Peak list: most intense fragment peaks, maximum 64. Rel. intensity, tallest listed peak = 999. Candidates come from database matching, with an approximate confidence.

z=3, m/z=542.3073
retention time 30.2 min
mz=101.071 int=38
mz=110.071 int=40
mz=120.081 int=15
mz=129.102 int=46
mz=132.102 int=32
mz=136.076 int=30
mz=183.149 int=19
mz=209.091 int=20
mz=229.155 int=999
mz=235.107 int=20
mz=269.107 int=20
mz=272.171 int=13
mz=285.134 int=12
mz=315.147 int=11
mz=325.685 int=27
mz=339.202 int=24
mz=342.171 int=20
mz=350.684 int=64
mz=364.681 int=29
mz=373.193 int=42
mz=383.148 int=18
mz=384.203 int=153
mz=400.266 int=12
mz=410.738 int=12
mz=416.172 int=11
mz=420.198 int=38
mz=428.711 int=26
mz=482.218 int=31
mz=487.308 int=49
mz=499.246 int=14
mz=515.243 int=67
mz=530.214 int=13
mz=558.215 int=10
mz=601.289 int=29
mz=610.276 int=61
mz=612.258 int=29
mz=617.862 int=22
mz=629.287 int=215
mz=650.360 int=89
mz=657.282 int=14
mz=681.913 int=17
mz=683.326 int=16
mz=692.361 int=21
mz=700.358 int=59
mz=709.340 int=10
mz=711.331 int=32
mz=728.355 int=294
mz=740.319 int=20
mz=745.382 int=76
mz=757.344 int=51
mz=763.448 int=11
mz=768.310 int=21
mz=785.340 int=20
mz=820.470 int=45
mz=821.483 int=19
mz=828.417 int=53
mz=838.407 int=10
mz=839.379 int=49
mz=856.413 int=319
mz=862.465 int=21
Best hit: DFKTSLLGIYSKPR, 0.90
Chemical formula: C75H121N19O21; Source protein: beta-galactosidase (Amuc_0824, B2UQC2); Species: Akkermansia muciniphila; Precursor neutral mass: 1623.900 Da
Fragment matches:
mz=101.071 int=38 = n/a
mz=110.071 int=40 = n/a
mz=120.081 int=15 = imm(F)
mz=129.102 int=46 = n/a
mz=132.102 int=32 = n/a
mz=136.076 int=30 = imm(Y)
mz=183.149 int=19 = n/a
mz=209.091 int=20 = n/a
mz=229.155 int=999 = n/a
mz=235.107 int=20 = a2
mz=269.107 int=20 = n/a
mz=272.171 int=13 = y2
mz=285.134 int=12 = n/a
mz=315.147 int=11 = n/a
mz=325.685 int=27 = y5++
mz=339.202 int=24 = n/a
mz=342.171 int=20 = n/a
mz=350.684 int=64 = n/a
mz=364.681 int=29 = n/a
mz=373.193 int=42 = b3-H2O
mz=383.148 int=18 = n/a
mz=384.203 int=153 = n/a
mz=400.266 int=12 = y3
mz=410.738 int=12 = y7++
mz=416.172 int=11 = n/a
mz=420.198 int=38 = n/a
mz=428.711 int=26 = n/a
mz=482.218 int=31 = n/a
mz=487.308 int=49 = y4
mz=499.246 int=14 = n/a
mz=515.243 int=67 = n/a
mz=530.214 int=13 = n/a
mz=558.215 int=10 = n/a
mz=601.289 int=29 = n/a
mz=610.276 int=61 = n/a
mz=612.258 int=29 = n/a
mz=617.862 int=22 = y11++
mz=629.287 int=215 = n/a
mz=650.360 int=89 = y5
mz=657.282 int=14 = n/a
mz=681.913 int=17 = y12++
mz=683.326 int=16 = n/a
mz=692.361 int=21 = b6
mz=700.358 int=59 = n/a
mz=709.340 int=10 = n/a
mz=711.331 int=32 = n/a
mz=728.355 int=294 = n/a
mz=740.319 int=20 = n/a
mz=745.382 int=76 = n/a
mz=757.344 int=51 = n/a
mz=763.448 int=11 = y6
mz=768.310 int=21 = n/a
mz=785.340 int=20 = n/a
mz=820.470 int=45 = y7
mz=821.483 int=19 = n/a
mz=828.417 int=53 = n/a
mz=838.407 int=10 = n/a
mz=839.379 int=49 = n/a
mz=856.413 int=319 = n/a
mz=862.465 int=21 = b8
Probably mixed in: VFHMNVQPL (2+), giving 132.102 -> y1, 229.155 -> y2, 384.203 -> b3, 515.243 -> b4, 629.287 -> b5, 728.355 -> b6, 856.413 -> b7

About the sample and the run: Sample source (organism): Akkermansia muciniphila ATCC BAA-835. Protein digestion was performed with trypsin. Mass spectrometer Orbitrap Exploris 480, fragmentation HCD.